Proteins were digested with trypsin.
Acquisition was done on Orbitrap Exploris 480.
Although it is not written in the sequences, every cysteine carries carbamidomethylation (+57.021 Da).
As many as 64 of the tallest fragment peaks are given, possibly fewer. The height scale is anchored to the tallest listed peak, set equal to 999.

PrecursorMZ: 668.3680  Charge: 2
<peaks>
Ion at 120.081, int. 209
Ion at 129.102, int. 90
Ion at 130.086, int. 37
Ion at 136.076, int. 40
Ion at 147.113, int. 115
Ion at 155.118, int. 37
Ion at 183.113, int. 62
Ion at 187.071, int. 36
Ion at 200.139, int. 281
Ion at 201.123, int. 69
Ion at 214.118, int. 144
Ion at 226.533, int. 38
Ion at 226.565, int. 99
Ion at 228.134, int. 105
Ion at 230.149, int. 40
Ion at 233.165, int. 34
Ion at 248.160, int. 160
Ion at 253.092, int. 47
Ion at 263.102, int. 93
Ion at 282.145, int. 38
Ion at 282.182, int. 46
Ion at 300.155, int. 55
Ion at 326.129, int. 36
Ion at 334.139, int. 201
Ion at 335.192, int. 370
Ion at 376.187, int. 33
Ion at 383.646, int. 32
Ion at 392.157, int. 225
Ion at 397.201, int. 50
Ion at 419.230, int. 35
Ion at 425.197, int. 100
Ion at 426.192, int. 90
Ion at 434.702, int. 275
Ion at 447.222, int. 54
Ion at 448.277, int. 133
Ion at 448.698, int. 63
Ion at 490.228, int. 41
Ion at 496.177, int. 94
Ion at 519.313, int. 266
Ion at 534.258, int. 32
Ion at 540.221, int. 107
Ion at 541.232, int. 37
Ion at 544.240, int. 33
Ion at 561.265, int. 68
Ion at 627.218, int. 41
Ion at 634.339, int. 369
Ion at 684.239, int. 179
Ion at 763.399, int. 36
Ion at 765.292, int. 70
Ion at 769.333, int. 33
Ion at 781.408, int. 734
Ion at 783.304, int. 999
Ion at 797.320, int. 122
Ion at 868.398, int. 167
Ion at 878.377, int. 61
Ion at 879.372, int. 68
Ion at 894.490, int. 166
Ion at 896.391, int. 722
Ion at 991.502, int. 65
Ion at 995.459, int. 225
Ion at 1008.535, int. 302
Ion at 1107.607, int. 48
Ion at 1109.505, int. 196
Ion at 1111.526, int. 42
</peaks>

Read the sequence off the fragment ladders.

The precursor m/z of 668.3680 at charge 2+ translates to a neutral mass of 1334.721 Da.

The y ladder begins at 19.018 (water plus a proton) and is read from the C-terminus:
y1 147.113: +128.095 = K
y2 248.160: +101.047 = T
y3 335.192: +87.032 = S
y4 448.277: +113.085 = L/I
y5 519.313: +71.036 = A
y6 634.339: +115.026 = D
y7 781.408: +147.069 = F
y8 894.490: +113.082 = L/I
y9 1008.535: +114.045 = N
y10 1107.607: +99.072 = V
Remainder from the last y ion to MH+: 228.12 = a gap (could be D + L/I, or E + V, in either order)

Putting the steps together: <gap 228.12>VNLFDALSTK. This is not a full sequence. Read L as L or I.

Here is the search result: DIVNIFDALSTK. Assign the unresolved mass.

DI accounts for the 228.12 gap (calc. 228.111).
The whole peptide comes to 1334.708 Da, against 1334.721 measured.

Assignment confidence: 90%
What each peak is: 781.408 [y7], 335.192 [y3], 634.339 [y6], 1008.535 [y9], 519.313 [y5], 120.081 [immonium F], 334.139 [FDA internal], 894.490 [y8], 248.160 [y2], 448.277 [y4], 147.113 [y1], 129.102 [y1-H2O], 201.123 [a2], 991.502 [y9-NH3], 300.155 [DAL internal], 447.222 [IFDA internal], 1107.607 [y10], 490.228 [NIFD internal], 230.149 [y2-H2O], 130.086 [y1-NH3], 763.399 [y7-H2O], 376.187 [IFD internal]